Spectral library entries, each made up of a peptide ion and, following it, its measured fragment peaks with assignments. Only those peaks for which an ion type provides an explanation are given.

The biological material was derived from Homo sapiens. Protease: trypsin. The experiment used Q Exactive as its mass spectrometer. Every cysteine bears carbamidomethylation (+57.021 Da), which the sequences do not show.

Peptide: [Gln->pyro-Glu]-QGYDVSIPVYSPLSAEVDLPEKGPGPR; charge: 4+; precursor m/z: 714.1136
(136.076 43) (Y immonium), (304.129 45) (a3), (332.125 71) (b3), (447.152 337) (b4), (483.268 87) (y5), (498.258 48) (int(PLSAE)),
(518.225 102) (a5), (546.219 84) (b5), (611.364 95) (y6), (615.239 184) (b6-H2O), (633.251 53) (b6), (682.863 45) (y13^2),
(683.359 70) (y13^2 13C), (703.371 47) (y20^3), (740.406 64) (y7), (837.458 999) (y8), (950.544 538) (y9), (1065.570 651) (y10),
(1164.637 450) (y11), (1293.677 374) (y12), (1364.713 252) (y13), (1451.748 757) (y14), (1564.835 100) (y15), (1661.885 651) (y16),
(1748.918 274) (y17), (1893.972 68) (y18-H2O), (1911.983 479) (y18), (2108.102 131) (y20)
Chance of being right: 0.99

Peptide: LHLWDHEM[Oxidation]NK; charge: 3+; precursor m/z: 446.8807
(110.072 365) (H immonium), (223.156 479) (a2), (251.151 999) (b2), (364.235 235) (b3), (473.236 272) (y4-CH4SO), (537.234 278) (y4),
(552.258 574) (int(HLWD)), (568.213 212) (int(WDHE)), (610.297 507) (y5-CH4SO), (674.292 479) (y5), (725.323 787) (y6-CH4SO), (789.322 681) (y6),
(975.400 223) (y7), (1024.486 324) (y8-CH4SO), (1088.487 245) (y8), (1161.545 501) (y9-CH4SO)
Chance of being right: 0.99